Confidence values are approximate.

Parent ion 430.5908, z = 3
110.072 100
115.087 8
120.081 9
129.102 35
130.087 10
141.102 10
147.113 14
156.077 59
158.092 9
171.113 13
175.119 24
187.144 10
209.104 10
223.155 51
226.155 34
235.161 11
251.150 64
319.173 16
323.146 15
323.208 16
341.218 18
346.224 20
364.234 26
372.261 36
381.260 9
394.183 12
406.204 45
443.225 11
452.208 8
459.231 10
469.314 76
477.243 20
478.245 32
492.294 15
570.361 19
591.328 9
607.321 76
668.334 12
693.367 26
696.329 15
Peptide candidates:
1. HIIQDITPPKK | firm
Theoretical neutral mass: 1288.7503 Da; Error: +0.2 ppm; Share of listed intensity explained: 60%; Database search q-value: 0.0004; Stretches of unproven order: H1-I2, P9-K10
Fragment ions:
147.11 y(1)
372.26 y(3)
469.31 y(4)
235.16 y(4)^2
570.36 y(5)
251.15 b(2)
364.23 b(3)
492.29 b(4)
607.32 b(5)
129.10 y(1)-H2O
130.09 y(1)-NH3
346.22 b(3)-H2O
223.16 a(2)
226.16 internal PK
323.21 internal PPK
110.07 H immonium

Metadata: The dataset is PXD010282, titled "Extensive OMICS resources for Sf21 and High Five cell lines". Species in the dataset: Spodoptera frugiperda and Trichoplusia ni. The sample: strain: Sf21; material: cells; extract: tryptic peptides, high pH reversed-phase prefractionated; method: MaxQuant Andromeda peak list, HCD FTMS. enzyme=trypsin. Where isotope peaks gave a fragment's charge, it was converted to its singly charged m/z.